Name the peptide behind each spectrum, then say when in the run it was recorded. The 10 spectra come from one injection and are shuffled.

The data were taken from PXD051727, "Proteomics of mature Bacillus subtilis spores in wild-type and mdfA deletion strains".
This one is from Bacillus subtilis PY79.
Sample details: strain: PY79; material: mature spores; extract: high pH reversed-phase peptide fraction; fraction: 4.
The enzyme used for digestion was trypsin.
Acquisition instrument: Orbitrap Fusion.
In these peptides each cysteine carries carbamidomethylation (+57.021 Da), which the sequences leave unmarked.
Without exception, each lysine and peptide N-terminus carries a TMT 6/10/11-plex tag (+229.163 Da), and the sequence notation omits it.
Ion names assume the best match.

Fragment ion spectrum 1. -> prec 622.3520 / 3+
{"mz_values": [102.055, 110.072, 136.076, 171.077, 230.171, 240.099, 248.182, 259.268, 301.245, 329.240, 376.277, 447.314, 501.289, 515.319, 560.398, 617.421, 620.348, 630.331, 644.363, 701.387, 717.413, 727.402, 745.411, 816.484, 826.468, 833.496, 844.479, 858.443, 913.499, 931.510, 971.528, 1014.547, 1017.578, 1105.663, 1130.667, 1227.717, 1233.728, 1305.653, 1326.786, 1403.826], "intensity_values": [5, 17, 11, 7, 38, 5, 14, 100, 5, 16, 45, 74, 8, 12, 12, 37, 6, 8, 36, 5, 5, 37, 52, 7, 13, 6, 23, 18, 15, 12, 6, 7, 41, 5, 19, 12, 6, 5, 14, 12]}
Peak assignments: 376.277 y1 +K, 447.314 y2 +A, 560.398 y3 +I, 617.421 y4 +G, 833.496 y6 +SE, 329.240 b1 +V, 515.319 b2 +W, 644.363 b3 +E, 745.411 b4 +T, 844.479 b5 +V, 931.510 b6 +S, 1305.653 b10, 727.402 b4-H2O, 826.468 b5-H2O, 913.499 b6-H2O, 1014.547 b7-H2O, 301.245 a1, 717.413 a4, 816.484 a5, 102.055 immonium E, 230.171 cleaved tag
Proposed peptides:
1) VWETVSTSEGIAK, firm
Recorded at 64.8 min

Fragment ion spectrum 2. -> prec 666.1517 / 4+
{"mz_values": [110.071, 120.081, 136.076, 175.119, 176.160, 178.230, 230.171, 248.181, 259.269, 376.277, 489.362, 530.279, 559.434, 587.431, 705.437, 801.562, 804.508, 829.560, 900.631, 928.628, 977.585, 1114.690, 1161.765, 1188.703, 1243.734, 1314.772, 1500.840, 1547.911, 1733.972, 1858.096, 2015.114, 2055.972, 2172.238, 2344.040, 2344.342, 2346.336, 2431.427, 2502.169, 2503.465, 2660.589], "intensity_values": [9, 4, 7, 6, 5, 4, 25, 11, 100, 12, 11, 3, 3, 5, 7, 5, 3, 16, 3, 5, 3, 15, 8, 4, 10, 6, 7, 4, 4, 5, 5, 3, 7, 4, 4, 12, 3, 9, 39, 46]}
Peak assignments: 376.277 y1 +K, 489.362 y2 +L, 705.437 y4 +TD, 804.508 y5 +V, 1161.765 y6 +K, 1547.911 y10, 1733.972 y12 +AD, 587.431 b1 +K, 829.560 b3 +LE, 928.628 b4 +V, 1114.690 b6 +AD, 1243.734 b7 +E, 1314.772 b8 +A, 1500.840 b10 +AD, 1858.096 b11 +K, 559.434 a1, 801.562 a3, 900.631 a4, 230.171 cleaved tag
Proposed peptides:
1) KLEVADEAADKVTDLK, firm
Recorded at 63.9 min

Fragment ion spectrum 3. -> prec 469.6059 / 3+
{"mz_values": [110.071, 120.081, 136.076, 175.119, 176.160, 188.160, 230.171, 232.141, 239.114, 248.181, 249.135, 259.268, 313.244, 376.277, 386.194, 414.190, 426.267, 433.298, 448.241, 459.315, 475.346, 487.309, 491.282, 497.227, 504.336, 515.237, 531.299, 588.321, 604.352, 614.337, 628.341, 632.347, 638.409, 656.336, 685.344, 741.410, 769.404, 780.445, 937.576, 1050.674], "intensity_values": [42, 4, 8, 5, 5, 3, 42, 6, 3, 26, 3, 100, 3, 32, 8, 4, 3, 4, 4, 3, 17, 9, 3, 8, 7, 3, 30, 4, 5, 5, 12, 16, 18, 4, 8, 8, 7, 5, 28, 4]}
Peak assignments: 376.277 y1 +K, 475.346 y2 +V, 638.409 y3 +Y, 531.299 b3 +VSD, 632.347 b4 +T, 769.404 b5 +H, 614.337 b4-H2O, 604.352 a4, 741.410 a5, 110.071 immonium H, 136.076 immonium Y, 230.171 cleaved tag
Proposed peptides:
1) VSDTHYVK, firm
Recorded at 29.0 min

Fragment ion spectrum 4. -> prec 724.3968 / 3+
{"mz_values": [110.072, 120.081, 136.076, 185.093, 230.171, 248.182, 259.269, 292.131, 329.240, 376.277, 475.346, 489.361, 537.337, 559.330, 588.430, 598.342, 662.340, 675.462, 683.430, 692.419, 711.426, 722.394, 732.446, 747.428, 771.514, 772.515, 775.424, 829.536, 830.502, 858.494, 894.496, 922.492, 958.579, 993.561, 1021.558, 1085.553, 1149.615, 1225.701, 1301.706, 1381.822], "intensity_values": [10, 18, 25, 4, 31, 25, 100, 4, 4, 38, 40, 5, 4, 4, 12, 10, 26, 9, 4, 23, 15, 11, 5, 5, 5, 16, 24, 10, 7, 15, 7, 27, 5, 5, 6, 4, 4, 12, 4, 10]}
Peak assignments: 376.277 y1 +K, 475.346 y2 +V, 588.430 y3 +I, 675.462 y4 +S, 772.515 y5 +P, 829.536 y6 +G, 958.579 y7 +E, 329.240 b1 +V, 662.340 b4 +GM(+15.99)E, 775.424 b5 +L, 922.492 b6 +F, 1085.553 b7 +Y, 598.342 b4-CH4SO, 711.426 b5-CH4SO, 858.494 b6-CH4SO, 1021.558 b7-CH4SO, 1149.615 b8-CH4SO, 747.428 a5, 894.496 a6, 185.093 internal PS, 292.131 internal YQ, 120.081 immonium F, 136.076 immonium Y, 230.171 cleaved tag
Proposed peptides:
1) VGM(+15.99)ELFYQEGPSIVK, firm
Recorded at 74.9 min

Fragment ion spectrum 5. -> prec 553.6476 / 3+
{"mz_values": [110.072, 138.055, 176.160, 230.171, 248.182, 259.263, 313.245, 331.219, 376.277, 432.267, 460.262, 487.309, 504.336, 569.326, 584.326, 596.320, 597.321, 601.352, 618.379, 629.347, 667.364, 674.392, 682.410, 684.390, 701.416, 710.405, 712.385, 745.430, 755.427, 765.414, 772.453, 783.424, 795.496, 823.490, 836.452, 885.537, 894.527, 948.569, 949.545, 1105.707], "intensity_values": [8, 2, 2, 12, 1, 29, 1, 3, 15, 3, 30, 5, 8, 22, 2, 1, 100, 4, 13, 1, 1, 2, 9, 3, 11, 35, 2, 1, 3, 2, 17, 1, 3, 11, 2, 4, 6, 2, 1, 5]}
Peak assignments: 376.277 y1 +K, 504.336 y2 +Q, 618.379 y3 +N, 765.414 y4 +M(+15.99), 836.452 y5 +A, 949.545 y6 +L, 331.219 b1 +T, 460.262 b2 +E, 597.321 b3 +H, 710.405 b4 +L, 823.490 b5 +L, 894.527 b6 +A, 487.309 y2-NH3, 601.352 y3-NH3, 701.416 y4-CH4SO, 772.453 y5-CH4SO, 885.537 y6-CH4SO, 432.267 a2, 569.326 a3, 682.410 a4, 795.496 a5, 110.072 immonium H, 230.171 cleaved tag
Proposed peptides:
1) TEHLLAM(+15.99)NQK, firm
Recorded at 32.1 min

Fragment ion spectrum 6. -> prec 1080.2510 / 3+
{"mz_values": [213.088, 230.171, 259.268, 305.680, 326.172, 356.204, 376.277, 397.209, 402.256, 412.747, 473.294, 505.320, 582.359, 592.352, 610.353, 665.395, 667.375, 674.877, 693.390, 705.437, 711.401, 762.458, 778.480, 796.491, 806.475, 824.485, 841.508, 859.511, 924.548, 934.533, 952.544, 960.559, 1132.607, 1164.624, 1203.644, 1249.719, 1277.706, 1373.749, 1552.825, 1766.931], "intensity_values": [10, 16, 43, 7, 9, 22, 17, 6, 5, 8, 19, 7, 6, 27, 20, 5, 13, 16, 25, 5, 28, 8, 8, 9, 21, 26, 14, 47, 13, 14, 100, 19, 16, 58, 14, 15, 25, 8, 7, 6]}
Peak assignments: 376.277 y1 +K, 505.320 y2 +E, 592.352 y3 +S, 705.437 y4 +I, 762.458 y5 +G, 859.511 y6 +P, 960.559 y7 +T, 1132.607 y9 +GD, 1203.644 y10 +A, 1373.749 y12 +GI, 402.256 b2 +TA, 473.294 b3 +A, 610.353 b4 +H, 305.680 b4++, 711.401 b5 +T, 356.204 b5++, 824.485 b6 +I, 412.747 b6++, 952.544 b7 +Q, 1164.624 b9 +PD, 1277.706 b10 +I, 674.877 b11++ +A, 1552.825 b13 +FG, 1766.931 b15 +VD, 841.508 y6-H2O, 693.390 b5-H2O, 806.475 b6-H2O, 934.533 b7-H2O, 582.359 a4, 796.491 a6, 924.548 a7, 1249.719 a10, 213.088 internal PD, 326.172 internal PDI, 397.209 internal PDIA, 230.171 cleaved tag
Proposed peptides:
1) TAAHTIQPDIAFGVDVGIAGDTPGISEK, firm
Recorded at 81.8 min

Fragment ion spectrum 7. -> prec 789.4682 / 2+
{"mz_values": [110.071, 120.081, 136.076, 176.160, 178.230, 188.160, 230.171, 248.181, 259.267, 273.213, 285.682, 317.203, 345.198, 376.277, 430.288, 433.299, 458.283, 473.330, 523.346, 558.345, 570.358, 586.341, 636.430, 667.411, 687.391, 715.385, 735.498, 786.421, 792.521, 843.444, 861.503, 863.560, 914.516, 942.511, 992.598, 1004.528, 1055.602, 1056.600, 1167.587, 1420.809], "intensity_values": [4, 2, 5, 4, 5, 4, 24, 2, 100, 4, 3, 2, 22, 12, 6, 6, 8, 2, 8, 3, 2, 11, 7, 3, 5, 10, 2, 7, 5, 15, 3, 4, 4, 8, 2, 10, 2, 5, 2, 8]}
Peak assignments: 376.277 y1 +K, 523.346 y2 +F, 636.430 y3 +L, 735.498 y4 +V, 792.521 y5 +G, 863.560 y6 +A, 992.598 y7 +E, 345.198 b1 +D, 458.283 b2 +L, 586.341 b3 +Q, 715.385 b4 +E, 786.421 b5 +A, 843.444 b6 +G, 942.511 b7 +V, 1055.602 b8 +L, 317.203 a1, 430.288 a2, 558.345 a3, 687.391 a4, 914.516 a7, 120.081 immonium F, 230.171 cleaved tag
Proposed peptides:
1) DLQEAGVLFK, firm
Recorded at 71.5 min

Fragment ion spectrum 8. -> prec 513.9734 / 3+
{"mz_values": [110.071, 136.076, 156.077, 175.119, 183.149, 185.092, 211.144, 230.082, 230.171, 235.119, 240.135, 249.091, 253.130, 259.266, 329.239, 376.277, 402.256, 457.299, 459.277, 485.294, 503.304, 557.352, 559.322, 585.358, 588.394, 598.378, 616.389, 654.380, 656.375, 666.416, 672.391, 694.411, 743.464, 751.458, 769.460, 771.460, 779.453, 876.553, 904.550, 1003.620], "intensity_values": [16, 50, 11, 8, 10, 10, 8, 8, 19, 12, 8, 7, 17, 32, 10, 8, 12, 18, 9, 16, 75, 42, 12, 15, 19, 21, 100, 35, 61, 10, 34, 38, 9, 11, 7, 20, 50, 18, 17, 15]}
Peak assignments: 175.119 y1 +R, 559.322 y5, 656.375 y6 +P, 769.460 y7 +I, 329.239 b1 +V, 457.299 b2 +Q, 585.358 b3 +Q, 672.391 b4 +S, 771.460 b5 +V, 654.380 b4-H2O, 743.464 a5, 240.135 internal PAA, 230.171 cleaved tag
Proposed peptides:
1) VQQSVIPAALER, firm
Recorded at 57.4 min

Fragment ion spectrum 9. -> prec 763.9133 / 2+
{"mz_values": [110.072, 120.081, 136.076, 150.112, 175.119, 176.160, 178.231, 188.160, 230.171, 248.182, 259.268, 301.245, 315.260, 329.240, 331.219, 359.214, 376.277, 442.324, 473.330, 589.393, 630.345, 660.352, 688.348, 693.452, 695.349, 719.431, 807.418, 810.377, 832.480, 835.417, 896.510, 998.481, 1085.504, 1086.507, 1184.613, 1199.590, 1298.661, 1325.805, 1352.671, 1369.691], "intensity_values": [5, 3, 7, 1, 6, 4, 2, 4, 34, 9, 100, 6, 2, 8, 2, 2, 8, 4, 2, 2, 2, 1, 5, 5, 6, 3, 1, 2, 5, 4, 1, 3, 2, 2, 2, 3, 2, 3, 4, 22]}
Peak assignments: 175.119 y1 +R, 695.349 y6, 810.377 y7 +D, 1085.504 y9 +FQ, 329.240 b1 +V, 442.324 b2 +I, 589.393 b3 +F, 832.480 b5 +QD, 301.245 a1, 120.081 immonium F, 136.076 immonium Y, 230.171 cleaved tag, 1086.507 y9 isotope
Proposed peptides:
1) VIFQDVNSGYR, firm
Recorded at 57.4 min

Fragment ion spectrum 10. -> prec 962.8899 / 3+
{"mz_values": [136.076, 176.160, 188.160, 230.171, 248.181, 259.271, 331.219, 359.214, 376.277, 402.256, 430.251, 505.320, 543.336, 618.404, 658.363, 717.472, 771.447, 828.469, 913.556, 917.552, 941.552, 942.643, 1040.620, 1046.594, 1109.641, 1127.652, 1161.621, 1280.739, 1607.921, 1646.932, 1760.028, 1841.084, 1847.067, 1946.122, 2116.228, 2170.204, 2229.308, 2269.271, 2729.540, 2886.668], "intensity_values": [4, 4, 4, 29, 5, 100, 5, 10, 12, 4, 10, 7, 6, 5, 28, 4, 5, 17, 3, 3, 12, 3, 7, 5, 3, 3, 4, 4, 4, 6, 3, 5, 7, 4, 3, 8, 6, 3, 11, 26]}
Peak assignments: 376.277 y1 +K, 505.320 y2 +E, 618.404 y3 +I, 717.472 y4 +V, 917.552 y6 +AE, 1046.594 y7 +E, 1161.621 y8 +D, 1646.932 y11 +GAK, 1760.028 y12 +I, 1847.067 y13 +S, 1946.122 y14 +V, 2116.228 y16 +GL, 2229.308 y17 +L, 359.214 b1 +E, 430.251 b2 +A, 543.336 b3 +L, 658.363 b4 +D, 771.447 b5 +L, 828.469 b6 +G, 941.552 b7 +L, 1040.620 b8 +V, 1127.652 b9 +S, 1841.084 b14, 2170.204 b17 +EAE, 2269.271 b18 +V, 1109.641 b9-H2O, 331.219 a1, 402.256 a2, 913.556 a7, 2886.668 parent, 230.171 cleaved tag
Proposed peptides:
1) EALDLGLVSIGAKDEAEVIEK, firm
Recorded at 90.5 min